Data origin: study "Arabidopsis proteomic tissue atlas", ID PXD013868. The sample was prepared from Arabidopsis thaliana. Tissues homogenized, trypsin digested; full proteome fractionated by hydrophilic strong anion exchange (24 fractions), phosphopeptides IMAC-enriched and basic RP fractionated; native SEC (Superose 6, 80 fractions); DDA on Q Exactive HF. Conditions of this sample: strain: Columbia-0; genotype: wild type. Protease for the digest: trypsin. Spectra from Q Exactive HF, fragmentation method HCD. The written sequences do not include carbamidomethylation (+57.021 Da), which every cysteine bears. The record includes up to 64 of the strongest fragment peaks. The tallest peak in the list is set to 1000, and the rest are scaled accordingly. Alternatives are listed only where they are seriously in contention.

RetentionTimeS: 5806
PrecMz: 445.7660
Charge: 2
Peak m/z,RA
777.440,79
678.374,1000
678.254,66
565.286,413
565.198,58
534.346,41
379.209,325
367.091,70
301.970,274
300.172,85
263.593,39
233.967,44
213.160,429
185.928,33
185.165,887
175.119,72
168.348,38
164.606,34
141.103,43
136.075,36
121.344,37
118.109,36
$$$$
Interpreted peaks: 175.119 [y1], 379.209 [y3], 565.286 [y4], 678.374 [y5], 777.440 [y6], 213.160 [b2], 185.165 [a2], 300.172 [LW internal]
Putative peptide: LVLWFGR
Posterior probability: 99%
Modified residues: none
Calculated mass: 889.5174 Da
Precursor error: +0.0 ppm
Backbone bonds with an ion: 5 of 6
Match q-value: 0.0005
Stretches of unproven order: F5-G6